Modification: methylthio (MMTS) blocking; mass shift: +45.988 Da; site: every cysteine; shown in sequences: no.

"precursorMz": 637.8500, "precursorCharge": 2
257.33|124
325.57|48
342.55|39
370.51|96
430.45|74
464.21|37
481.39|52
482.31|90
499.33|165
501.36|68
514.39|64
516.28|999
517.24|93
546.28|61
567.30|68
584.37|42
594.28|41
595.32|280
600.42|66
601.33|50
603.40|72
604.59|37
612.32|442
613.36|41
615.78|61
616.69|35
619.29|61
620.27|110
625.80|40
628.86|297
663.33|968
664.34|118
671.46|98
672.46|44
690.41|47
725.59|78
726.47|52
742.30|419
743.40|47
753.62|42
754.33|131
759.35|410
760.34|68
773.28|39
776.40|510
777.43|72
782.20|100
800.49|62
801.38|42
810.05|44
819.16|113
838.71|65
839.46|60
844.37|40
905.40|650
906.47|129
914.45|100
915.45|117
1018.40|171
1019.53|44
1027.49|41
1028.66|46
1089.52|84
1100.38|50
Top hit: ANALELFPMLR (confidence 99%)
Molecular formula: C58H95N15O15S; Monoisotopic mass: 1273.6853 Da; Precursor mass error: +0.1 ppm; Bond coverage: 6 of 10; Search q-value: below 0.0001; Protein match: Glycerol-3-phosphate dehydrogenase (BEMITA_LOCUS6908, A0A9P0F3C6); Observed mass: 1273.685 Da
Fragment ions: 516.28 is y4 | 663.33 is y5 | 905.40 is y7 | 776.40 is y6 | 612.32 is b6 | 742.30 is b7-17 | 759.35 is b7 | 628.86 is parent-18^2 | 595.32 is b6-17 | 1018.40 is y8 | 499.33 is b5 or y4-17 | 906.47 is y7 13C | 257.33 is b3 | 664.34 is y5 13C | 517.24 is y4 13C | 482.31 is b5-17 | 1089.52 is y9 | 777.43 is y6 13C | 760.34 is b7 13C | 743.40 is b7-17 13C | 1019.53 is y8 13C | 613.36 is b6 13C | 594.28 is b6-18

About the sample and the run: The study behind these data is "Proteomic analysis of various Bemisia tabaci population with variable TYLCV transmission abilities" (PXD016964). Species: Bemisia tabaci. The sample: material: whole adult insects; medium: cotton seedlings. Digestion: trypsin. The instrument used was LTQ Orbitrap Velos. MS2 resolution: low (0.5 m/z tolerance).